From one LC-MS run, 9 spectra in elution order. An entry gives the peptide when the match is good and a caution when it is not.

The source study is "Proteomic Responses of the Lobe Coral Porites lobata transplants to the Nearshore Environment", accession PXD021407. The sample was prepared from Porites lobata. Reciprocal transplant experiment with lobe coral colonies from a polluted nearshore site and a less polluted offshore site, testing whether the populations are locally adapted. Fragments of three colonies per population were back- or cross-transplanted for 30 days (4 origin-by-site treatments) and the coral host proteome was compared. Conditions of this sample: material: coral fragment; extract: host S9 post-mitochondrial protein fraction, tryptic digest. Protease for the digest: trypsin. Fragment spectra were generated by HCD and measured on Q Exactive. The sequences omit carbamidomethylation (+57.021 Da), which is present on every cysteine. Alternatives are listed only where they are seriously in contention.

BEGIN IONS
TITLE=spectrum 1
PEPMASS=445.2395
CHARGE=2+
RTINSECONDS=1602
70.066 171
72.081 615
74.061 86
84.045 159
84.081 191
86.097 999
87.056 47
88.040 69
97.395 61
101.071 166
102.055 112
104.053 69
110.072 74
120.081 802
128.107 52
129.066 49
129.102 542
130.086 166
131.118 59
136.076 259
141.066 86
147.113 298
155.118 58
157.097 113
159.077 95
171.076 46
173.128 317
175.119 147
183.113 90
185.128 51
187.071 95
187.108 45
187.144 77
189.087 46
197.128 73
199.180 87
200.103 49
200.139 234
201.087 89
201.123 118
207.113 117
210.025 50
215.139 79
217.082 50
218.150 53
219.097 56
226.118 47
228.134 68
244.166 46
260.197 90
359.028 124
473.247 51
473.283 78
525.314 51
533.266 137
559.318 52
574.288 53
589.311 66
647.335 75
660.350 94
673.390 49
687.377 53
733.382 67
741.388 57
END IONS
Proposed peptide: unassigned

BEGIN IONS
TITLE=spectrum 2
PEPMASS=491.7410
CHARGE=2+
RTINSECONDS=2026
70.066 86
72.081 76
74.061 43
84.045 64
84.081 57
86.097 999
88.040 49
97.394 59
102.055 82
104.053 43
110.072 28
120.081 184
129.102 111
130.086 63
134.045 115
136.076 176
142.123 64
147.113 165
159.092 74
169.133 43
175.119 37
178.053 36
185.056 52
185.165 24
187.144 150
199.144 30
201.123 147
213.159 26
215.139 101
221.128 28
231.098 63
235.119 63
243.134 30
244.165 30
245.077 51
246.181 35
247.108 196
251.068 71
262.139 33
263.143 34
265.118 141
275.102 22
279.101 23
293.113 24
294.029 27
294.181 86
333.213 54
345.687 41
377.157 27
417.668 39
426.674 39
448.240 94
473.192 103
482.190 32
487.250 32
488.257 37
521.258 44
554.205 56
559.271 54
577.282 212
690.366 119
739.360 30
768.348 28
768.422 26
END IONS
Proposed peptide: EYIEDSVK (95%)
Marked peaks: 147.113: y1 | 246.181: y2 | 333.213: y3 | 448.240: y4 | 577.282: y5 | 690.366: y6 | 345.687: y6++ | 293.113: b2 | 129.102: y1-H2O | 130.086: y1-NH3 | 559.271: y5-H2O | 275.102: b2-H2O | 102.055: a1 | 265.118: a2 | 215.139: IE-CO internal | 243.134: IE internal | 245.077: ED internal | 72.081: imm(V) | 84.045: imm(E-H2O) | 84.081: imm(K-NH3) | 86.097: imm(L/I) | 88.040: imm(D) | 136.076: imm(Y)

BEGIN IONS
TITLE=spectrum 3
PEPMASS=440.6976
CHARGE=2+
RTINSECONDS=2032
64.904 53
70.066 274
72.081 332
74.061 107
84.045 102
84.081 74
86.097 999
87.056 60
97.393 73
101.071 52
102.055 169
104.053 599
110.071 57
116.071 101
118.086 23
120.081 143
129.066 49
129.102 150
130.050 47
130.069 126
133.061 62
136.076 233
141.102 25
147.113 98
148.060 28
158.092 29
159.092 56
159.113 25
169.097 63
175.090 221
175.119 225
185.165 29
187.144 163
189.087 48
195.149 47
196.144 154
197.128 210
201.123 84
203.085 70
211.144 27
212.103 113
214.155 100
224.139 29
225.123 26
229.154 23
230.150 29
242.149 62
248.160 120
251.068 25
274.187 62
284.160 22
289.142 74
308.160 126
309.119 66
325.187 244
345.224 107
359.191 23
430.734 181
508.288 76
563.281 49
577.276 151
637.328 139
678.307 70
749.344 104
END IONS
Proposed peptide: MADWETK (80%); or another sequence or form (20%)
Marked peaks: 147.113: y1 | 248.160: y2 | 563.281: y4 | 678.307: y5 | 749.344: y6 | 203.085: b2 | 129.102: y1-H2O | 230.150: y2-H2O | 359.191: y3-H2O | 175.090: a2 | 74.061: imm(T) | 84.045: imm(E-H2O) | 84.081: imm(K-NH3) | 102.055: imm(E) | 104.053: imm(M) | 159.092: imm(W)

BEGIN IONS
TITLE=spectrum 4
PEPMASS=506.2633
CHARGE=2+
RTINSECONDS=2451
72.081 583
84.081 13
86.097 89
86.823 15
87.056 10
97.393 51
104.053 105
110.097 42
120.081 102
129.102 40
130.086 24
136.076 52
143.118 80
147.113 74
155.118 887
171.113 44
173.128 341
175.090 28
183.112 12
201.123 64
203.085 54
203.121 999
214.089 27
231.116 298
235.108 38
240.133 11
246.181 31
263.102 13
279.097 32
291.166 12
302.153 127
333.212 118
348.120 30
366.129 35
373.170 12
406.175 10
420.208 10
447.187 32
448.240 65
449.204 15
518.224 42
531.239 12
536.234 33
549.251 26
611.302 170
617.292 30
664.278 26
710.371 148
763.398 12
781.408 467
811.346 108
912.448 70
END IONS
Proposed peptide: not identified
Some peaks fit a peptide that may have been co-isolated: SLFDEEGSK, 2+, precursor 506.24. Ions: 147.113: y1 | 201.123: b2 | 291.166: y3 | 420.208: y4 | 549.251: y5 | 664.278: y6 | 811.346: y7

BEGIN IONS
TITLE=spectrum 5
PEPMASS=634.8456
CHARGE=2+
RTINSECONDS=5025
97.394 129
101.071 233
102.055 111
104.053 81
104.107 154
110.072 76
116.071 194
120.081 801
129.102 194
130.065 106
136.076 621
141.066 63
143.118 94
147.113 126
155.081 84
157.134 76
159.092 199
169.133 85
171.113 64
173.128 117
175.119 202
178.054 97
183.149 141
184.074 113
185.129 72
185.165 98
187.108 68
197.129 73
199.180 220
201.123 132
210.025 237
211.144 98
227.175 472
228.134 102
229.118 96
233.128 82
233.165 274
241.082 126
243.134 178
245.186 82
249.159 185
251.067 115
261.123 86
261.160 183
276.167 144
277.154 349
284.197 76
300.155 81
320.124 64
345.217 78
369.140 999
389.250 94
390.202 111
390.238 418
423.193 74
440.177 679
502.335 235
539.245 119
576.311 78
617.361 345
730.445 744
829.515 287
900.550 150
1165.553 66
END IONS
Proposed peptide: no confident match

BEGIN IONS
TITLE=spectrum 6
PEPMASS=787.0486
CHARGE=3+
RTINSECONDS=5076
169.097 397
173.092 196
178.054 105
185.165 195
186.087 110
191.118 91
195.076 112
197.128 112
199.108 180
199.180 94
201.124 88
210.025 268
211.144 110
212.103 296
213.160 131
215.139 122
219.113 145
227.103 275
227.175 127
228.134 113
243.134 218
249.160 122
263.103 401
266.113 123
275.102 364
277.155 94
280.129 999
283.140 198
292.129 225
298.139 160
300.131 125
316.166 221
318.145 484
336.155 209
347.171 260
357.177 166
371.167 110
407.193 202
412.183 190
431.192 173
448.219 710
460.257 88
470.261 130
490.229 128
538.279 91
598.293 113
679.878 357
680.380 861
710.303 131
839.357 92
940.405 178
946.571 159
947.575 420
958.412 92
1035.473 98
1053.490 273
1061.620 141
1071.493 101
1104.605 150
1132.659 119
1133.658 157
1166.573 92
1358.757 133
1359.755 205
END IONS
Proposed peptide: none found

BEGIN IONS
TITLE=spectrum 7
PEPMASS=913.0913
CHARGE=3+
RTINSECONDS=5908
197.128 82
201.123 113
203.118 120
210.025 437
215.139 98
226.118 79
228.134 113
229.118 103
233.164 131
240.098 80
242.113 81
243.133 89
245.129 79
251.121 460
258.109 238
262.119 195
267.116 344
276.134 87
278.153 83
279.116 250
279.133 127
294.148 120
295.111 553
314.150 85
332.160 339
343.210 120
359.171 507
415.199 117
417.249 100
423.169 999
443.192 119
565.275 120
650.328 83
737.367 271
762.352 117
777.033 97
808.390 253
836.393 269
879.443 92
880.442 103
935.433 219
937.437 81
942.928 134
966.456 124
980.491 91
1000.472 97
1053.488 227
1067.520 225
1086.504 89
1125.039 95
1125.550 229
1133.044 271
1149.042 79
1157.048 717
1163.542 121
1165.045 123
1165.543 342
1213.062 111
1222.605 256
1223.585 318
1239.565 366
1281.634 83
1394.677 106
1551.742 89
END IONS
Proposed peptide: none found

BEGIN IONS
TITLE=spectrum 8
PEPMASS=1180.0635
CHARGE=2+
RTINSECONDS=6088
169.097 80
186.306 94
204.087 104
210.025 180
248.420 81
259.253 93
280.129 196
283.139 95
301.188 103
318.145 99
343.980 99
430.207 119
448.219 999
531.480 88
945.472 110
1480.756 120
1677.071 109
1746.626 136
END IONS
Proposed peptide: no reliable match

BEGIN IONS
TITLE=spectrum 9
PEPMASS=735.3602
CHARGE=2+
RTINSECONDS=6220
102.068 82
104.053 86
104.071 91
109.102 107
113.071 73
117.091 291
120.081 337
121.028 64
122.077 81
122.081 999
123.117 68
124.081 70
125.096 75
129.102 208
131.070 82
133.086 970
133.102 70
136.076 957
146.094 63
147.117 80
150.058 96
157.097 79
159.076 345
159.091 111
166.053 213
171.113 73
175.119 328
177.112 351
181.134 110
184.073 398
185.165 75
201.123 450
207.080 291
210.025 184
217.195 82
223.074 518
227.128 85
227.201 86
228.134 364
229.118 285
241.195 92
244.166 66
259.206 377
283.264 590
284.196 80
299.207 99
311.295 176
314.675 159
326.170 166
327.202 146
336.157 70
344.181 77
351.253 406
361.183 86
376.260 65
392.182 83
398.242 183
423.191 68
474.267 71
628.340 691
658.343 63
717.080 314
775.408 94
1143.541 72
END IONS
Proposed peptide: unassigned